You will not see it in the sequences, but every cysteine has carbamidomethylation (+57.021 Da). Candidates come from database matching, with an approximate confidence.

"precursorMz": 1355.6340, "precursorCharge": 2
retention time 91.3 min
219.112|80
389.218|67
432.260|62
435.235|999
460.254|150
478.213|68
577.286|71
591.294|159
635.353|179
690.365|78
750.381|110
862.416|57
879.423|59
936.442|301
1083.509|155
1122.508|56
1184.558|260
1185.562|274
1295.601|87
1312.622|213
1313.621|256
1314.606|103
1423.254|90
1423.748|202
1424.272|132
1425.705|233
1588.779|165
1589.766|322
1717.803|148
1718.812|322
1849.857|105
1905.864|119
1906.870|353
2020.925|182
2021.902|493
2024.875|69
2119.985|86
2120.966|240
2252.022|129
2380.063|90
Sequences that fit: {"AFIGAMVN[Deamidated]GMEYLQTFGEDTVPYR": "very likely, 95%"}
Modified residues: deamidation on N8
Formula: C122H180N28O38S2
Calculated mass: 2709.2455 Da
Matched intensity: 62%
Bond coverage: 18 of 23
From protein: Phycobiliprotein ApcE (apcE, Q55544)
Residues: 833-856
Precursor neutral mass: 2709.253 Da
Fragment ions:
219.112|80 (b(2))
389.218|67 (b(4))
432.260|62 (a(5))
435.235|999 (y(3))
460.254|150 (b(5))
478.213|68 (unknown)
577.286|71 (unknown)
591.294|159 (b(6))
635.353|179 (y(5))
690.365|78 (b(7))
750.381|110 (y(6))
862.416|57 (b(9))
879.423|59 (y(7))
936.442|301 (y(8))
1083.509|155 (y(9))
1122.508|56 (b(11))
1184.558|260 (y(10))
1185.562|274 (y(10) iso1)
1295.601|87 (y(11)-NH3)
1312.622|213 (y(11))
1313.621|256 (y(11) iso1)
1314.606|103 (unknown)
1423.254|90 (unknown)
1423.748|202 (unknown)
1424.272|132 (unknown)
1425.705|233 (y(12))
1588.779|165 (y(13))
1589.766|322 (unknown)
1717.803|148 (y(14))
1718.812|322 (unknown)
1849.857|105 (unknown)
1905.864|119 (y(16))
1906.870|353 (unknown)
2020.925|182 (y(17))
2021.902|493 (unknown)
2024.875|69 (unknown)
2119.985|86 (y(18))
2120.966|240 (unknown)
2252.022|129 (unknown)
2380.063|90 (unknown)

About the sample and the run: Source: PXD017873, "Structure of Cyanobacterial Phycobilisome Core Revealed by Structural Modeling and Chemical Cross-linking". The sample material stems from Synechocystis sp. PCC 6803 substr. GT-S. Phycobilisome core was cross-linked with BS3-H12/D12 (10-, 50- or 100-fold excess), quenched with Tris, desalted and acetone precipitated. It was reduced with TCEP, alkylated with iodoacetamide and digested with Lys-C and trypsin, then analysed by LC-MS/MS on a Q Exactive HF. Experimental condition: treatment: BS3 chemical cross-linking. Proteolysis was carried out with trypsin. The mass spectrometer used for acquisition was Q Exactive HF.